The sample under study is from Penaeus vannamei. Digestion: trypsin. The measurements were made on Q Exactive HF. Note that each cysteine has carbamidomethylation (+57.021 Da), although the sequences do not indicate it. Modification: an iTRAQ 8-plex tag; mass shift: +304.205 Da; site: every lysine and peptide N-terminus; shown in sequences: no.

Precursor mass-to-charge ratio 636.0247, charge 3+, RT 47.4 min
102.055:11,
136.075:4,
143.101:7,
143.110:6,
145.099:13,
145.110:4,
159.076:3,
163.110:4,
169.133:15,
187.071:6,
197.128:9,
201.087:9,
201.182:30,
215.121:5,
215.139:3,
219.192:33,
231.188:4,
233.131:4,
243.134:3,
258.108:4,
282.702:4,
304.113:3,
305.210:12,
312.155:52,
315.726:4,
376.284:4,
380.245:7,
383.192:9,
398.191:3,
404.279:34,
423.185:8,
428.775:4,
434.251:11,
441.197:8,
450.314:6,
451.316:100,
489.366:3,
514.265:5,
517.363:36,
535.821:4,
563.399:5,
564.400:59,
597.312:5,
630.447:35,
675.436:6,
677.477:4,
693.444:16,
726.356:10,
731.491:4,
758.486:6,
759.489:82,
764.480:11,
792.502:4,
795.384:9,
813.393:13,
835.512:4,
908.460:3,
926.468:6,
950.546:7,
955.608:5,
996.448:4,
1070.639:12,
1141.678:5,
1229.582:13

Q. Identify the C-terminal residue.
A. K, that is, lysine.

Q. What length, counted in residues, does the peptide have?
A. Number of residues: 11.

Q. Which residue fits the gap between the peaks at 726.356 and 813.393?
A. Gap: 87.037 | Match: serine (S) | Residue mass: 87.032

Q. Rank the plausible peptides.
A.
#1 EYESLTSDLLK | 99%

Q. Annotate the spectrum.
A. 451.316 (y_1), 564.400 (y_2), 813.393 (b_4), 1229.582 (b_8), 305.210 (whole tag), 434.251 (b_1), 102.055 (Imm-E), 726.356 (b_3), 795.384 (b_4-H2O), 926.468 (b_5), 597.312 (b_2), 136.075 (Imm-Y), 282.702 (y_2++), 677.477 (y_3), 792.502 (y_4), 908.460 (b_5-H2O), 304.113 (int. TSD)
Another precursor seems to contribute: VLIEPVDAAELK, 3+, precursor 635.72. Ions: 517.363 (b_2), 630.447 (b_3), 759.489 (b_4), 764.480 (y_4), 835.512 (y_5), 955.608 (b_6)